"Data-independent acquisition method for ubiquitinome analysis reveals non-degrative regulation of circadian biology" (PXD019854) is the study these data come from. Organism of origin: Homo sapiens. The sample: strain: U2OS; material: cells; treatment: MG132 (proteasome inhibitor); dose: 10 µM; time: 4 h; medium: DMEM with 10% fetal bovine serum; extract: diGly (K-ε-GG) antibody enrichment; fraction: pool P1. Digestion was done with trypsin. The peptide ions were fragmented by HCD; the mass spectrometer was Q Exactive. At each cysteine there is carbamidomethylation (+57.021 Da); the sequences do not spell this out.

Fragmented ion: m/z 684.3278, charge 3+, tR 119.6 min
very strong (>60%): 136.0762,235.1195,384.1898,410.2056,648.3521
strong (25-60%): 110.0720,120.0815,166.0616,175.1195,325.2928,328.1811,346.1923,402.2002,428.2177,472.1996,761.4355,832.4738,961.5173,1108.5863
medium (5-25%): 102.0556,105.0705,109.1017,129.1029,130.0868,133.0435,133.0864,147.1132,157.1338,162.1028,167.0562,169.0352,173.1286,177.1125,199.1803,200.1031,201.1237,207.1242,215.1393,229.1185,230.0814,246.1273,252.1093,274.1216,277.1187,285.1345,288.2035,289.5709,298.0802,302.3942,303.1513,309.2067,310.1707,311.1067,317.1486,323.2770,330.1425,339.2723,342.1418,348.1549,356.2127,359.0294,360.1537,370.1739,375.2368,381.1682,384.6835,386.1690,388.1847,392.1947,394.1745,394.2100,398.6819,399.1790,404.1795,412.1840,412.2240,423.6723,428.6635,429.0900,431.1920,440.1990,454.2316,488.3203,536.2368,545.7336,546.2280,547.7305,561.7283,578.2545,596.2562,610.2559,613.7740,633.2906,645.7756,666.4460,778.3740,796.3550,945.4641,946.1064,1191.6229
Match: PHFNHYM[+15.9949]FEAICLSIR - 99%
Modifications: oxidation on M7
Molecular formula: C93H135N25O24S2
Precursor error: +3.0 ppm
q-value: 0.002
Protein: Exportin-2 (CSE1L, P55060)
Location: 612-627
Protein's organism: Homo sapiens
Labelled peaks:
102.0556  imm E
110.0720  imm H
120.0815  imm F
133.0435  imm C(cam)
136.0762  imm Y
175.1195  y1
207.1242  a2
235.1195  b2
288.2035  y2
317.1486  b5²⁺
348.1549  internal FEA
375.2368  y3
398.6819  b6²⁺
399.1790  internal HFN
472.1996  b7²⁺
488.3203  y4
536.2368  internal HFNH
545.7336  b8²⁺
610.2559  b9²⁺
633.2906  b5
645.7756  b10²⁺
648.3521  y5
761.4355  y6
778.3740  y12²⁺
796.3550  b6
832.4738  y7
961.5173  y8
1108.5863  y9
1191.6229  y10-CH4SO